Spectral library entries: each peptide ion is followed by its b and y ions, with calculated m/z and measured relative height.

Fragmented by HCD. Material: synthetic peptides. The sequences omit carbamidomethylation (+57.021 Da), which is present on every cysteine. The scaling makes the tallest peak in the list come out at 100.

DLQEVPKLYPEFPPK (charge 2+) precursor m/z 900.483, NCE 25
147.113 5 y1+
229.118 9 b2+
244.166 6 y2+
341.218 95 y3+
357.177 29 b3+
486.219 89 b4+
488.287 35 y4+
585.288 51 b5+
608.342 11 y10++
656.843 4 b11++
657.876 8 y11++
682.341 2 b6+
714.382 22 y6+
722.398 9 y12++
730.377 4 b12++
778.903 2 b13++
786.427 16 y13++
842.969 25 y14++
877.445 14 y7+
923.520 9 b8+
990.529 8 y8+
1086.583 13 b9+
1118.625 4 y9+
1215.677 100 y10+
1312.678 13 b11+
1314.746 6 y11+
1443.788 3 y12+
1459.747 9 b12+

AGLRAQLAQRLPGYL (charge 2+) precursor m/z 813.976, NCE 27
132.102 6 y1+
242.150 6 b3+
295.165 14 y2+
398.251 31 b4+
449.239 100 y4+
455.267 6 b9++
469.288 9 b5+
533.317 91 b10++
562.324 17 y5+
589.859 74 b11++
597.347 6 b6+
666.897 11 b13++
693.404 11 y12++
710.431 11 b7+
718.425 11 y6+
748.428 51 b14++
749.946 6 y13++
781.468 17 b8+
846.483 14 y7+
909.526 11 b9+
917.520 29 y8+
1030.604 17 y9+
1158.663 14 y10+
1229.700 31 y11+

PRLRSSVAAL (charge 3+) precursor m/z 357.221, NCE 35
132.102 89 y1+
203.139 13 y2+
254.161 10 b2+
262.177 10 b4++
305.693 8 b5++
349.209 72 b6++
398.743 67 b7++
434.262 100 b8++
469.780 14 b9++
523.346 2 b4+
610.378 1 b5+
697.410 6 b6+
796.479 17 b7+
867.516 11 b8+